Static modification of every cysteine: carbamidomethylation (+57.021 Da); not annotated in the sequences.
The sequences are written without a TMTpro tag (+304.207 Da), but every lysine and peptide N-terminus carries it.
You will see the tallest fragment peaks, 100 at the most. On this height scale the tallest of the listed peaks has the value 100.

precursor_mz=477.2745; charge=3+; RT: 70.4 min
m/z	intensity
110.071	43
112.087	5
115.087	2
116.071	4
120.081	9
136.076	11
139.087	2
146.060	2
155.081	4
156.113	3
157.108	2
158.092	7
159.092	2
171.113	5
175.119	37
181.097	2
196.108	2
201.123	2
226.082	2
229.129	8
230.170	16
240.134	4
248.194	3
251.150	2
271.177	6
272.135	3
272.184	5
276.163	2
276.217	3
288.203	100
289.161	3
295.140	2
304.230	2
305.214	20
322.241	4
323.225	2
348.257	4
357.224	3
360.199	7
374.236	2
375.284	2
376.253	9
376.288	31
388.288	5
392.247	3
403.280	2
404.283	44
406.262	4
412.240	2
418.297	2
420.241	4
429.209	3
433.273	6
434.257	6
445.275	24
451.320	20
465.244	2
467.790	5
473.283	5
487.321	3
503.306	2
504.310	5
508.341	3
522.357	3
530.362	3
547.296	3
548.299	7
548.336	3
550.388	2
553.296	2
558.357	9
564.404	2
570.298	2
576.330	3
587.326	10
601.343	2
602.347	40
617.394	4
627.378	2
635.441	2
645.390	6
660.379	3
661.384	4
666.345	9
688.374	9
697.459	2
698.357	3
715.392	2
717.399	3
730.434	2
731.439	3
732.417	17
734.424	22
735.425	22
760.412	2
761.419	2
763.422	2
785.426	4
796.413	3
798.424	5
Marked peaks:
y1 +R	175.119
y2 +N	289.161
y3 +A	360.199
y4 +L	473.283
y5 +N	587.326
y6 +T	688.374
y7 +P	785.426
y9 2+ +GS	465.244
b1 +V	404.283
b3 +PG	558.357
b4 +S	645.390
y1-H2O	157.108
y1-NH3	158.092
y2-NH3	272.135
y5-NH3	570.298
b4-H2O	627.378
a1	376.288
a3	530.362
a4	617.394
immonium R-NH3	112.087
cleaved tag	305.214
Proposed sequence: VPGSPTNLANR
Match confidence: 99%
Runners-up: none in contention
Theoretical neutral mass: 1428.8010 Da; Intensity explained: 28%; From protein: Basement membrane-specific heparan sulfate proteoglycan core protein (HSPG2, P98160); Protein positions: 3709-3719; Observed mass: 1428.802 Da; Order not shown by the fragments: none

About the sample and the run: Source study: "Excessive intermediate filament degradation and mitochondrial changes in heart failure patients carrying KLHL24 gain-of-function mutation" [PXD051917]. Species: Homo sapiens. The peptides come from proteins digested with trypsin. MS2 spectra: HCD, acquired on Orbitrap Exploris 480.